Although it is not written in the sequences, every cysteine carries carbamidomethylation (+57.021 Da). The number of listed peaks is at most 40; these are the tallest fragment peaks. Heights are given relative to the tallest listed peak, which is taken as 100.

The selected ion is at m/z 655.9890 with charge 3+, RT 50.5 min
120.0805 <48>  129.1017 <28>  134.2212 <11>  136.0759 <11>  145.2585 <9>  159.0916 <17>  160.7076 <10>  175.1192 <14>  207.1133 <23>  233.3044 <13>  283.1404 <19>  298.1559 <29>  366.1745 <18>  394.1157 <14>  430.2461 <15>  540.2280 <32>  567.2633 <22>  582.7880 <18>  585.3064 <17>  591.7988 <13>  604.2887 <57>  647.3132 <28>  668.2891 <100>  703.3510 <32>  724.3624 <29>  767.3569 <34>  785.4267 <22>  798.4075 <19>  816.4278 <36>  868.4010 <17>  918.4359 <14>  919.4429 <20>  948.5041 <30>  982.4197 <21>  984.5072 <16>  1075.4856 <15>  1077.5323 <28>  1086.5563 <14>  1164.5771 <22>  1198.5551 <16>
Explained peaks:
  175.1192 y1
  540.2280 y4
  668.2891 y5
  767.3569 y6
  868.4010 y7
  816.4278 b7
  984.5072 b9
  604.2887 y5-CH4SO
  567.2633 y10-NH3^2
  298.1559 b2-NH3
  798.4075 b7-H2O
  591.7988 b11-NH3^2
  283.1404 PAN internal
  159.0916 imm. W
Top hit: WKEITSAPANTVQSMM[Oxidation]R - 45% / WKEITSAPANTVQSM[Oxidation]MR - 45%
Source protein: Rhoptry metalloprotease toxolysin TLN1 (TLN1, S8G9G0) | Protein positions: 537-553 | Taxon: Toxoplasma gondii | Measured neutral mass: 1964.945 Da

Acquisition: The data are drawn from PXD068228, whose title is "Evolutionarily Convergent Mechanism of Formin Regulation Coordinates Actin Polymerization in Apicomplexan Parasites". Organism of origin: Toxoplasma gondii ME49. Experimental condition: strain: ME49; extract: in-gel tryptic digest. Peptides were generated by digestion with trypsin. Run on Orbitrap Eclipse.